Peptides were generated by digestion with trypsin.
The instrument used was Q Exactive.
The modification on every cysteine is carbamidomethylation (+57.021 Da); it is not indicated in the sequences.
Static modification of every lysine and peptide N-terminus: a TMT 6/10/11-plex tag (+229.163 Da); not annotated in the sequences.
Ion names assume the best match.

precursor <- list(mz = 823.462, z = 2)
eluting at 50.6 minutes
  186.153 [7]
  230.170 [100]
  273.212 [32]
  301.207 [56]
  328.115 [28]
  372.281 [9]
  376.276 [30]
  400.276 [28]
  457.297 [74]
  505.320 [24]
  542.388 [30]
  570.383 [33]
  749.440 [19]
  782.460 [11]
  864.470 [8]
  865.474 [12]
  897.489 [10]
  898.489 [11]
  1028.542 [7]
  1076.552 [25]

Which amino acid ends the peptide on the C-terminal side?
That is lysine (K).

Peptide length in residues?
Residues: 11.

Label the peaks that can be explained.
376.276 y1, 505.320 y2, 749.440 y4, 864.470 y5, 1076.552 y7, 301.207 b1, 400.276 b2, 457.297 b3, 570.383 b4, 782.460 b6, 897.489 b7, 273.212 a1, 372.281 a2, 542.388 a4, 328.115 PDD internal, 230.170 intact tag, 898.489 b7 iso1

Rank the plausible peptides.
AVGLPDDMIEK
Assignment confidence: 0.99

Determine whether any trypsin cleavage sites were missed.
The peptide contains none.